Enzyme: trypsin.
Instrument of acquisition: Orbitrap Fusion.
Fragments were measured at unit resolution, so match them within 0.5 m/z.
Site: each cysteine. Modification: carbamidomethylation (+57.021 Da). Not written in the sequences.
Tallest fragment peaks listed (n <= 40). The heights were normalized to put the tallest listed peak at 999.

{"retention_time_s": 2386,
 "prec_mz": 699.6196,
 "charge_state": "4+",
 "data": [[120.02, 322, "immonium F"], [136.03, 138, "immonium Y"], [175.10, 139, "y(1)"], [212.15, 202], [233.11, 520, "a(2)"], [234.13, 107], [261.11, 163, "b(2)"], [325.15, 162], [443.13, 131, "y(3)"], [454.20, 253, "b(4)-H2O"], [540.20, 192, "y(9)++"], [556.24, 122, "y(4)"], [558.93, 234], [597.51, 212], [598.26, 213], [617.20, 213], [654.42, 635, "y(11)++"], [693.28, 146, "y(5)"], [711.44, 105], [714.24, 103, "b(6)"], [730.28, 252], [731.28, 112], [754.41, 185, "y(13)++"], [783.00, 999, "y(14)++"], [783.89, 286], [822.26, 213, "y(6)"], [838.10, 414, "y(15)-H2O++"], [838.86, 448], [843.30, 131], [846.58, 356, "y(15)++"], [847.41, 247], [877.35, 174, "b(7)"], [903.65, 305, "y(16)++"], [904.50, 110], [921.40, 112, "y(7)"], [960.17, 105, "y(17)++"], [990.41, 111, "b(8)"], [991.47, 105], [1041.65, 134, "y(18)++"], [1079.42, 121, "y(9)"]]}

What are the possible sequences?
FLPNLEYLLQGSILDSAVEHLMHR - 0.99